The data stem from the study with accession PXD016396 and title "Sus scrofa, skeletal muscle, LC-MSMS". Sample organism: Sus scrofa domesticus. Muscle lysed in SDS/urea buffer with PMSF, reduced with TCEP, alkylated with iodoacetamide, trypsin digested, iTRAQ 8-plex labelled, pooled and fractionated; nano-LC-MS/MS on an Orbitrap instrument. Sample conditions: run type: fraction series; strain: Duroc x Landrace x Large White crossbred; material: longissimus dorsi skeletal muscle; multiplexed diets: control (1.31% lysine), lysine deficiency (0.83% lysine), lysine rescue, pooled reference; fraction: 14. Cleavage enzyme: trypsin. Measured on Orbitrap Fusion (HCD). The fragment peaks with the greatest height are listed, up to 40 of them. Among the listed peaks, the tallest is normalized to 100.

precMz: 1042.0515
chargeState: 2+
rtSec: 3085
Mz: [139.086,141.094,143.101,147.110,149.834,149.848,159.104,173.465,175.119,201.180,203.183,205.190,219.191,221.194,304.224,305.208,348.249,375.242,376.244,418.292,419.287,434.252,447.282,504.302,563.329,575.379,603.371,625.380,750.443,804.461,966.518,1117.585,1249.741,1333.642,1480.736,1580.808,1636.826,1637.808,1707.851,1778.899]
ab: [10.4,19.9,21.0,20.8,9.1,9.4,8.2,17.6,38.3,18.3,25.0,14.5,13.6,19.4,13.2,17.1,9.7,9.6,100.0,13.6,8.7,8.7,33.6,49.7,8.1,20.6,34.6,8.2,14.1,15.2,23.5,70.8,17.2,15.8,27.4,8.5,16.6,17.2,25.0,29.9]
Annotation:
y1 +R: 175.119
y3 +TV: 375.242
y8: 804.461
y11 +PSE: 1117.585
y13 +SE: 1333.642
y14 +F: 1480.736
y16 +GV: 1636.826
y17 +A: 1707.851
b1 +[+304.2054]-A: 376.244
b2 +A: 447.282
b3 +G: 504.302
b4 +V: 603.371
b5 +F: 750.443
b7 +SE: 966.518
a1: 348.249
a2: 419.287
a4: 575.379
Peptide call: [+304.2054]-AAGVFSEPSESTGAITVR
Estimated probability: 0.99
Not ruled out: none
Modified residues: an iTRAQ 8-plex tag on the N-terminus | Calculated monoisotopic mass: 2082.0900 Da | Cleavages seen: 9 of 17 | Residues the ladder does not order: S6-E7, P8-E10, S11-I15, T16-V17